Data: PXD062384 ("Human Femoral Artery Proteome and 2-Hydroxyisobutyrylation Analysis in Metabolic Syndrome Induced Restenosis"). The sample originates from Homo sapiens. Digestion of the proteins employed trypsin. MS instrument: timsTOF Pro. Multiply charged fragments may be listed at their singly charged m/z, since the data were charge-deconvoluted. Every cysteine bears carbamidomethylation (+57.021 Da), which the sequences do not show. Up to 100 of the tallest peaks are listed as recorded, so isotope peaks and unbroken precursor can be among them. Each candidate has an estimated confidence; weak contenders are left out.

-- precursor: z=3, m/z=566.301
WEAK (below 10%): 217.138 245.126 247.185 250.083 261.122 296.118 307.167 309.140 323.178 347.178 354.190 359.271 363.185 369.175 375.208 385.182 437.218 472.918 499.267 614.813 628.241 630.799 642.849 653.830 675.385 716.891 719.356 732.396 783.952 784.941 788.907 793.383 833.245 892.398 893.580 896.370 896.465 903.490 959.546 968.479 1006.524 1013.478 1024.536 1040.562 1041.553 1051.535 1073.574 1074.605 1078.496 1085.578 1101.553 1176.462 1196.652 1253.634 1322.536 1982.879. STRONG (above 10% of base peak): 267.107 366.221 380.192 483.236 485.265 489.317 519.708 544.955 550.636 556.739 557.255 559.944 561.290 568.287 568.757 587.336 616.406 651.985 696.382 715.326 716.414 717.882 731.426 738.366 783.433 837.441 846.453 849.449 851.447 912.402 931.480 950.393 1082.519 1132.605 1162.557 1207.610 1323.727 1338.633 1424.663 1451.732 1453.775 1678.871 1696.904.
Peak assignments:
m/z 359.271: y(3) +LVK
m/z 616.406: y(5) +KE
m/z 731.426: y(6) +D
m/z 366.221: y(6)++
m/z 846.453: y(7) +D
m/z 959.546: y(8) +L
m/z 1073.574: y(9) +N
m/z 1323.727: y(11) +HL
m/z 783.433: y(13)++ +IE
m/z 738.366: b(6)
m/z 851.447: b(7) +L
m/z 1338.633: b(11)
m/z 1451.732: b(12) +L
m/z 717.882: y(12)-H2O++
m/z 217.138: a(2)
m/z 1696.904: precursor
m/z 380.192: int IEH
Peptide call: MIEHLNLDDKELVK - 99%
Monoisotopic mass: 1695.8866 Da
Bond coverage: 9 of 13
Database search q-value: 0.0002
Protein's organism: Homo sapiens
Measured neutral mass: 1695.881 Da
Order taken from the database: I2-E3, H4-L5, K10-E11, V13-K14